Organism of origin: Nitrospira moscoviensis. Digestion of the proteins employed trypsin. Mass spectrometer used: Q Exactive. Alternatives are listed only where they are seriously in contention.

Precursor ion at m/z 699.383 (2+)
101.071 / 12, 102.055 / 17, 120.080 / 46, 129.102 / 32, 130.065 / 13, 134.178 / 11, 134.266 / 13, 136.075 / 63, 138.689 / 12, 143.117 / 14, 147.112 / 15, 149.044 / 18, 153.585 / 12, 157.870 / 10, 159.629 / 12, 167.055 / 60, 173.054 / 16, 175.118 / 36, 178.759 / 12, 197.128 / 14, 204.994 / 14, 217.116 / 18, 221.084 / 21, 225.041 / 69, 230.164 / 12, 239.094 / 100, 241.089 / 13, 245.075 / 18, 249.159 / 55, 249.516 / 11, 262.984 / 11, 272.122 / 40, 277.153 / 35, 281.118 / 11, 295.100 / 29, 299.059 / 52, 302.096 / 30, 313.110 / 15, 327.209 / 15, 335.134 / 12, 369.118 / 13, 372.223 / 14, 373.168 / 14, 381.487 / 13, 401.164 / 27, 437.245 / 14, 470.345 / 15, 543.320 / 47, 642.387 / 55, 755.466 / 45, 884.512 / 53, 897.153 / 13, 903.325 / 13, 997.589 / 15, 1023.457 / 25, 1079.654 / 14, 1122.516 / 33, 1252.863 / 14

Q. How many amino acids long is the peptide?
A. 13 residues long.

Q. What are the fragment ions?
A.
217.116 y(2)
543.320 y(5)
642.387 y(6)
755.466 y(7)
884.512 y(8)
997.589 y(9)
272.122 b(3)
401.164 b(4)
102.055 y(1)-18
129.102 a(2)
373.168 a(4)
302.096 int(GDE)
327.209 int(GLR)

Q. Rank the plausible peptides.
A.
1) VGDEIEIVGLRPT (confidence 99%)

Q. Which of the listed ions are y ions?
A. y2, y5, y6, y7, y8 and y9.

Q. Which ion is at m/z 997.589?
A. The ion y(9) gives the peak at m/z 997.589; it corresponds to the last 9 residues (IEIVGLRPT), charge 1+.

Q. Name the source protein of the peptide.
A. Elongation factor Tu (tufB, A0A0K2G9S8), residues 246 to 258.